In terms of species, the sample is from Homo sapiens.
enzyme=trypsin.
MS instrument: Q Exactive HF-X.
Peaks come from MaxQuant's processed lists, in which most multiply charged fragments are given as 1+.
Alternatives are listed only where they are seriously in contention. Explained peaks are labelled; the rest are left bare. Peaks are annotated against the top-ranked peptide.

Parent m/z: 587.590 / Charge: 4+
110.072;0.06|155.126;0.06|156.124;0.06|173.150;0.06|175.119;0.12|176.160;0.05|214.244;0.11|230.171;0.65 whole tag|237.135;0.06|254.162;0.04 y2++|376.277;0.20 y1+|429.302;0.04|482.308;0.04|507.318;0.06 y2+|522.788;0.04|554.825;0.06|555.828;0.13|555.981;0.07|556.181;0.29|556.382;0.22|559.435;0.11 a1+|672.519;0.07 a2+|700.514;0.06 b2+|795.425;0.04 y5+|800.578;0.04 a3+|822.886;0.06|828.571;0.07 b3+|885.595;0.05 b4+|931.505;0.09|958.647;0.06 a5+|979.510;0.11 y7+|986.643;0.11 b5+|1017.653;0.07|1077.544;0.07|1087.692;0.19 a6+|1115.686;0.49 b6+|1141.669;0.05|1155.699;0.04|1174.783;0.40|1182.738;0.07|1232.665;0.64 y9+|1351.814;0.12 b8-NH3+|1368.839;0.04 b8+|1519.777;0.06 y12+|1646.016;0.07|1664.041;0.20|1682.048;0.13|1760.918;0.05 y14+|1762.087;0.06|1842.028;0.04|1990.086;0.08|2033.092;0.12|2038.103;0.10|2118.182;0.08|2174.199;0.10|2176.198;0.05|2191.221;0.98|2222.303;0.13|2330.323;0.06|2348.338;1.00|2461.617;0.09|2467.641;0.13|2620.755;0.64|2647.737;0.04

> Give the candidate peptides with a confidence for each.
#1 (tmt)-K(tmt)LQGTEPRPSSSNMK(tmt) (99%)

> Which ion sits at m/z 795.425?
m/z 795.425, ion y5+, the last 5 residues (SSNMK), charge 1+.

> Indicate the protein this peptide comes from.
Kinesin light chain 4 (KLC4, Q9NSK0), residues 572 to 586.